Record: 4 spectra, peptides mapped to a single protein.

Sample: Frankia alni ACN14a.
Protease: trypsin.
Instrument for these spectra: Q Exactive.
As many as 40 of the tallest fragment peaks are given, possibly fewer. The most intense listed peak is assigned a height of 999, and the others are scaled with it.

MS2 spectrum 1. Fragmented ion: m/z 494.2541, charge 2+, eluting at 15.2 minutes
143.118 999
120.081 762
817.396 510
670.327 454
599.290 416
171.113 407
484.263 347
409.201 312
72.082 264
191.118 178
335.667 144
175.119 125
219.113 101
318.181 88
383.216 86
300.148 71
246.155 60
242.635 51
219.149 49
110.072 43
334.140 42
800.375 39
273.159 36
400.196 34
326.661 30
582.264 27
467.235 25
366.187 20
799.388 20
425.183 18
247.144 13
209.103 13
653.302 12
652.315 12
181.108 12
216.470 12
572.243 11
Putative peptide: AVFADTHAR
Confidence: 0.99
Explained peaks: 72.08 imm(V), 110.07 imm(H), 120.08 imm(F), 143.12 a2, 171.11 b2, 175.12 y1, 181.11 HA-CO internal, 191.12 FA-CO internal, 209.10 HA internal, 219.11 FA internal, 219.15 VF-CO internal, 242.64 y4 2+, 246.16 y2, 247.14 VF internal, 300.15 y5 2+, 318.18 b3, 326.66 y6-H2O 2+, 334.14 FAD internal, 335.67 y6 2+, 366.19 y3-NH3, 383.22 y3, 400.20 y7-H2O 2+, 409.20 y7 2+, 467.24 y4-NH3, 484.26 y4, 582.26 y5-NH3, 599.29 y5, 652.32 y6-H2O, 653.30 y6-NH3, 670.33 y6, 799.39 y7-H2O, 800.38 y7-NH3, 817.40 y7

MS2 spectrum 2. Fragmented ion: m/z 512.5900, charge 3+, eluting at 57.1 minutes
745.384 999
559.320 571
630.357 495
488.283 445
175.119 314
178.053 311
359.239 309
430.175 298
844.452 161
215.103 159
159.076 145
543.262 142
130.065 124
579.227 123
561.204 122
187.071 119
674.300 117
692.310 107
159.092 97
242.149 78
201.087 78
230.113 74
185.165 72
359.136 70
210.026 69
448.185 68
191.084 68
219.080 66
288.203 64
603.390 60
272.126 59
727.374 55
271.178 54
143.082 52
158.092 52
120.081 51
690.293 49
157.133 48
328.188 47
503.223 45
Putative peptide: MSMTGALVDAAEALR
Confidence: 0.99
Explained peaks: 143.08 AA internal, 158.09 y1-NH3, 159.08 TG internal, 175.12 y1, 187.07 DA internal, 191.08 a2, 201.09 AE internal, 215.10 VD internal, 219.08 b2, 230.11 TGA internal, 242.15 GAL internal, 271.18 y2-NH3, 272.13 AAE internal, 288.20 y2, 328.19 LVD internal, 359.24 y3, 488.28 y4, 559.32 y5, 579.23 b6, 630.36 y6, 674.30 b7-H2O, 692.31 b7, 727.37 y7-H2O, 745.38 y7, 844.45 y8

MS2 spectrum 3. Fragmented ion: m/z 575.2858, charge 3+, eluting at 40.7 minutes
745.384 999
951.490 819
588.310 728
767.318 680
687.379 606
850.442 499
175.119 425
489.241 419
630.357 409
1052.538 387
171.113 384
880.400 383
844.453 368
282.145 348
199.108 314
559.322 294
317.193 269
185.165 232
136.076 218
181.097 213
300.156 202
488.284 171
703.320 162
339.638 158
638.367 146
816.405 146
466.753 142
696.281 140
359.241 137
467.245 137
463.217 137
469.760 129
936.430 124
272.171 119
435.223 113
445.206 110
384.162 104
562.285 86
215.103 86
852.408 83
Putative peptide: RM[+15.9949]SM[+15.9949]TGALVDAAEALR
Confidence: 0.99
Explained peaks: 175.12 y1, 339.64 b6-H2O 2+, 359.24 y3, 384.16 b7 2+, 488.28 y4, 559.32 y5, 630.36 y6, 696.28 b6, 703.32 b7-CH4SO, 745.38 y7, 767.32 b7, 816.41 b8-CH4SO, 844.45 y8, 852.41 a8, 880.40 b8

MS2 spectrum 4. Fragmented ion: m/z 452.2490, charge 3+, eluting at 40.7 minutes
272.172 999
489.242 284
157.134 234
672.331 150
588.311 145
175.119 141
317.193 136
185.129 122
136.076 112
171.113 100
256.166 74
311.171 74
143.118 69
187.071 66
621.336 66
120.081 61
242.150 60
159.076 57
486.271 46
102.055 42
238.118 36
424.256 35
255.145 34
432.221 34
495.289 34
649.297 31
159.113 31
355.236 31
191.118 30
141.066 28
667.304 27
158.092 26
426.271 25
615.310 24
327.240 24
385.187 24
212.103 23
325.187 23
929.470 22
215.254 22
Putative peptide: ALAVAASVGEVDPR
Confidence: 0.99
Explained peaks: 102.06 imm(E), 141.07 AS-H2O internal, 143.12 AV-CO internal, 157.13 a2, 158.09 y1-NH3, 159.08 AS internal, 171.11 AV internal, 175.12 y1, 185.13 b2, 187.07 GE internal, 242.15 AVA internal, 255.15 y2-NH3, 256.17 b3, 272.17 y2, 327.24 a4, 355.24 b4, 426.27 b5, 486.27 y4, 615.31 y5, 672.33 y6, 929.47 y9
Likely interfering peptide: FGPTTYVVGDAAR (3+), giving 317.19 y3, 432.22 y4, 489.24 y5, 588.31 y6, 667.30 b6

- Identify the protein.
  Enoyl-CoA hydratase/isomerase (FRAAL1641, Q0RQ80).

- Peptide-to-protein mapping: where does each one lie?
  AVFADTHAR (139-147), RMSMTGALVDAAEALR (171-186), MSMTGALVDAAEALR (172-186), ALAVAASVGEVDPR (203-216).

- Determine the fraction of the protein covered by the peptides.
  Residue count: 39 covered of 274 total (14%).